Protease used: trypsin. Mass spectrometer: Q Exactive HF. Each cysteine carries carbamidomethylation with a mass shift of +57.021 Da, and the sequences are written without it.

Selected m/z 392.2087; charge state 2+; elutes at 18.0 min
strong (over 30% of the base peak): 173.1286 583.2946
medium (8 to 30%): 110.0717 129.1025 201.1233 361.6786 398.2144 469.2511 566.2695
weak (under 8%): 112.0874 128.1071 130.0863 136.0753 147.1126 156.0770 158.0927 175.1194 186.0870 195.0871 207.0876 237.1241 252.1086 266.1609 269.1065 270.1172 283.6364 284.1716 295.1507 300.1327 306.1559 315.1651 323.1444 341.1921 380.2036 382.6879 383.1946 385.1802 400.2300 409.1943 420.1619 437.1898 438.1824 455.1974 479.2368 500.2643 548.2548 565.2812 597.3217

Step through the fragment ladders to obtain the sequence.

Precursor m/z 392.2087 at 2+ works out to 782.403 Da neutral mass.

y series, C-terminal residue first, counted from water plus a proton (19.018):
y1 147.1126: +128.0948 = K
y2 284.1716: +137.0590 = H
y3 341.1921: +57.0205 = G
y4 398.2144: +57.0223 = G
y5 469.2511: +71.0367 = A
y6 583.2946: +114.0435 = N
The last y ion falls 200.12 short of MH+, which corresponds to possibly L/I + S, or T + V (order not shown)

b series, N-terminal residue first, counted from a proton (1.007):
b2 201.1233: +200.1160 = possibly L/I + S, or T + V (order not shown)
b3 315.1651: +114.0418 = N

Together the steps give (200.1160 Da)NAGGHK, with each open stretch written as its mass.

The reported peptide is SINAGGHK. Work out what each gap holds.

SI weighs 200.116, for the gap of 200.1160.
The peptide's calculated mass is 782.404 Da.

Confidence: very high
Peak identities:
110.0717,imm H
129.1025,y1-H2O
130.0863,y1-NH3
147.1126,y1
158.0927,NA-CO internal
173.1286,a2
186.0870,NA internal
195.0871,GH internal
201.1233,b2
252.1086,GGH internal
266.1609,y2-H2O
283.6364,y6-NH3^2
284.1716,y2
300.1327,NAGG internal
315.1651,b3
323.1444,AGGH internal
341.1921,y3
380.2036,y4-H2O
398.2144,y4
469.2511,y5
566.2695,y6-NH3
583.2946,y6